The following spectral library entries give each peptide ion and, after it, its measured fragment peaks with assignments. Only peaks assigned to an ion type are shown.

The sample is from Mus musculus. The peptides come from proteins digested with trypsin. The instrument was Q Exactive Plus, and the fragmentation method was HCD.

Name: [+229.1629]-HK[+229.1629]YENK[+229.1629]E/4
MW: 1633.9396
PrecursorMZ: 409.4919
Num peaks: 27
102.0553 13 imm E
110.0713 3 imm H
136.0757 57 imm Y
148.0604 14 y(1)
184.1181 27 b(1)++
230.1701 100 tag ion
242.1666 5 b(2)+++
293.1139 2 int. YE
296.5215 5 b(3)+++
339.2363 2 a(1)
339.5353 13 b(4)+++
362.7468 91 b(2)++
367.2288 11 b(1)
377.5494 11 b(5)+++
405.2375 2 precursor-NH3++++
444.2778 22 b(3)++
472.3076 4 int. NK[+229.1629]
487.3052 23 y(2)-H2O
496.6356 13 b(6)+++
505.3179 21 y(2)
508.8000 26 b(4)++
565.8224 9 b(5)++
602.3350 4 y(3)-NH3
619.3614 12 y(3)
730.3907 4 y(4)-H2O
731.3771 4 y(4)-NH3
748.4017 3 y(4)
ID confidence: 99%

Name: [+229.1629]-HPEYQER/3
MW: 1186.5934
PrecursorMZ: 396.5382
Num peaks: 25
102.0553 3 imm E
110.0715 22 imm H
112.0873 8 imm R-NH3
136.0758 19 imm Y
158.0926 10 y(1)-NH3
175.1191 35 y(1)
184.1187 16 b(1)++
199.1077 31 int. PE-CO
227.1024 17 int. PE
230.1702 100 tag ion
287.1348 5 y(2)-NH3
292.1292 6 int. YQ
297.1653 12 b(3)++
304.1623 7 y(2)
339.2337 37 a(1)
367.2290 94 b(1)
402.1871 5 y(6)-H2O++
411.1921 13 y(6)++
415.1957 10 y(3)-NH3
432.2213 16 y(3)
593.3250 7 b(3)
595.2836 69 y(4)
706.3141 10 y(5)-H2O
724.3264 43 y(5)
821.3773 11 y(6)
ID confidence: 99%